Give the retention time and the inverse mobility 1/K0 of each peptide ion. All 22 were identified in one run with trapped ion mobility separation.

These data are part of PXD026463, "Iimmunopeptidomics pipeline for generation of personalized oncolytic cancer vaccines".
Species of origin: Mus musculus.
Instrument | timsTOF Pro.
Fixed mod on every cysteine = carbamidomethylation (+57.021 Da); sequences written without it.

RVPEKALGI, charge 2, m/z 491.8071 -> 1/K0 0.871, RT 12.7 min
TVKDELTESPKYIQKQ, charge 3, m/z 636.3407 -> 1/K0 0.949, RT 13.8 min
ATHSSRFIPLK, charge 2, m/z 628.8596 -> 1/K0 0.993, RT 10.9 min
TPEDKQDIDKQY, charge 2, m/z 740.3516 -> 1/K0 1.030, RT 10.4 min
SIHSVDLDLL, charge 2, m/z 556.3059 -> 1/K0 0.925, RT 24.4 min
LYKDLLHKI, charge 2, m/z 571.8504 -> 1/K0 0.953, RT 17.4 min
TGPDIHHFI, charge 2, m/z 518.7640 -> 1/K0 0.885, RT 17.6 min
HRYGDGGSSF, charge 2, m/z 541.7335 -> 1/K0 0.866, RT 6.5 min
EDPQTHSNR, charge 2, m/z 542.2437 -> 1/K0 0.862, RT 3.4 min
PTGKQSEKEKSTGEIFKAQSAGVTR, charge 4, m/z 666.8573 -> 1/K0 0.993, RT 10.5 min
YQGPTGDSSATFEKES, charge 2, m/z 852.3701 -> 1/K0 1.082, RT 13.8 min
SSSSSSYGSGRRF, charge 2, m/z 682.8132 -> 1/K0 0.993, RT 3.7 min
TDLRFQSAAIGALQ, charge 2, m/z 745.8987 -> 1/K0 1.036, RT 22.4 min
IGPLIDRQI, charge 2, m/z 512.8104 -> 1/K0 0.869, RT 19.6 min
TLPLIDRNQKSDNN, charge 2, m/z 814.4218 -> 1/K0 1.109, RT 13.8 min
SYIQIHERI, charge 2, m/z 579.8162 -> 1/K0 0.959, RT 15.3 min
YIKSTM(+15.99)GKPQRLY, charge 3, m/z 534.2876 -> 1/K0 0.833, RT 13.6 min
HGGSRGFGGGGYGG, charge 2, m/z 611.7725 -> 1/K0 0.911, RT 3.8 min
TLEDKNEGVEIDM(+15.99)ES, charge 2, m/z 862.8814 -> 1/K0 1.078, RT 16.0 min
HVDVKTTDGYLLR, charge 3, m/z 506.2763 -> 1/K0 0.858, RT 14.5 min
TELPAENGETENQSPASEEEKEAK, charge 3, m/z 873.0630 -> 1/K0 0.989, RT 12.8 min
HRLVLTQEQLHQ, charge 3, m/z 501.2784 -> 1/K0 0.842, RT 12.1 min